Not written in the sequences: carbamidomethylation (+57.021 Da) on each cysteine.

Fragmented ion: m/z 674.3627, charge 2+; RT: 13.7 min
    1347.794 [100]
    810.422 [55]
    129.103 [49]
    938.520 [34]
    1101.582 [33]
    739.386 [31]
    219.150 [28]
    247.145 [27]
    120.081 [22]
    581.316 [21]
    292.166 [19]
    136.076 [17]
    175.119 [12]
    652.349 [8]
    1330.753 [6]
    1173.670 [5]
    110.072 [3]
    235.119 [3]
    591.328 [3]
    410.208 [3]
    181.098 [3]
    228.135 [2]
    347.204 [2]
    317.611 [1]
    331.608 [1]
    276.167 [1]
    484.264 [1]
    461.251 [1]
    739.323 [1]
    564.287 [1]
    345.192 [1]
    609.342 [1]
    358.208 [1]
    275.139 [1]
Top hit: FVYKASAPHATR (0.99)
PTMs: none | Monoisotopic mass: 1346.7095 Da | Bond coverage: 10 of 11 | Protein: Chitin-binding protein CbpD (cbpD, Q9I589) | Protein positions: 121-132 | Measured neutral mass: 1346.711 Da | Residues whose order the peaks leave open: F1-V2
Marked peaks:
810.422  y8
938.520  y9
1101.582  y10
739.386  y7
219.150  a2
247.145  b2
120.081  immonium F
581.316  y5
292.166  int. YK
136.076  immonium Y
175.119  y1
652.349  y6
110.072  immonium H
235.119  int. PH
591.328  b5-H2O
410.208  b3
347.204  y3
276.167  y2
484.264  y4
461.251  y9-NH3^2
564.287  y5-NH3
609.342  b5
358.208  int. KASA

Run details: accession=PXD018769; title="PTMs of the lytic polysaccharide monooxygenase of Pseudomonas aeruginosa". Sample origin: Pseudomonas aeruginosa. Experimental condition: material: purified CbpD protein. For digestion, trypsin was used. Instrument: Q Exactive.